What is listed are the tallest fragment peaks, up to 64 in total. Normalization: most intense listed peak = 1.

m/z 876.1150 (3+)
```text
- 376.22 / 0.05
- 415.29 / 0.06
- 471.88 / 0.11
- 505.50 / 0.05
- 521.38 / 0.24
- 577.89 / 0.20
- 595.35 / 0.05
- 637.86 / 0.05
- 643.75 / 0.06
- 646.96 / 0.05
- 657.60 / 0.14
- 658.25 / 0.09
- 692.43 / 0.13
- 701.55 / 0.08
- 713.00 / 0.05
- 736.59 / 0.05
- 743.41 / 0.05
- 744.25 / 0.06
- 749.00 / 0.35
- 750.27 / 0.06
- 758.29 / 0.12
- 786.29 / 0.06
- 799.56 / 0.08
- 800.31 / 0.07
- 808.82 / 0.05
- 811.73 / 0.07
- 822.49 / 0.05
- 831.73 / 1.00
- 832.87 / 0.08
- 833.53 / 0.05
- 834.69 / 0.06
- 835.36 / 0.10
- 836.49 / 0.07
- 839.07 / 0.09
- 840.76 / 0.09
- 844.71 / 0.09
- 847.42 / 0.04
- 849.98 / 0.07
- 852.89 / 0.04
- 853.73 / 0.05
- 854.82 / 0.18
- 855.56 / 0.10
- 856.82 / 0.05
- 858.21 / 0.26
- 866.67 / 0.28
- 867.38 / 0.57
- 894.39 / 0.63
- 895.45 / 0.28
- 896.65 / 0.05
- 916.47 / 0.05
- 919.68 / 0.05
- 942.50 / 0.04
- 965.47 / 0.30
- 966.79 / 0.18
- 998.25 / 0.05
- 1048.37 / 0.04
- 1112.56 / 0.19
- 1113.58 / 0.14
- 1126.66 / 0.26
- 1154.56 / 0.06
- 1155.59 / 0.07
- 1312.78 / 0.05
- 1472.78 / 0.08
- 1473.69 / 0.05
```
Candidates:
#1 [+229.1629]-DYPSHIVIC[+57.0215]SIM[+15.9949]APYEEK[+229.1629] 99%
Modified residues: a TMT 6/10/11-plex tag on the N-terminus, carbamidomethylation on C9, oxidation on M12 and a TMT 6/10/11-plex tag on K18
Chemical formula: C112[13C]8H186N24[15N]2O35S2
Theoretical neutral mass: 2625.3224 Da
Mass error: +0.3 ppm
Share of listed intensity explained: 62%
Species: Paratrimastix pyriformis
Neutral mass: 2625.323 Da
Residues the ladder does not order: D1-S4, P14-E16
Fragment annotation:
y1	376.22
y2	505.50
y5	894.39
y6	965.47
y7	1112.56
y9	1312.78
y10	1472.78
b4	692.43
b5++	415.29
b6	942.50
b6++	471.88
b7++	521.38
b8	1154.56
b8++	577.89
b9++	658.25
b10++	701.55
b11++	758.29
b12++	831.73
b13++	867.38
b11-H2O++	749.00
b12-H2O++	822.49
b13-H2O++	858.21
y5 isotope	895.45
y7 isotope	1113.58
y10 isotope	1473.69

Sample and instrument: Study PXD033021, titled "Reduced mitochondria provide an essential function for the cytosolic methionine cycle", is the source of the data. Taxonomy: Paratrimastix pyriformis. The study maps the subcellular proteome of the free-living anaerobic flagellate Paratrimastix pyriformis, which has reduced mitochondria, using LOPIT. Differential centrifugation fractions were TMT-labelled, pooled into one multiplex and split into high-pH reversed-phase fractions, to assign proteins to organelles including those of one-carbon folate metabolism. The sample: material: cells; tmt channels: differential centrifugation subcellular fractions (LOPIT). Protein cleavage by trypsin. Instrument: Orbitrap Fusion, CID. Fragment m/z values are accurate only to about 0.5.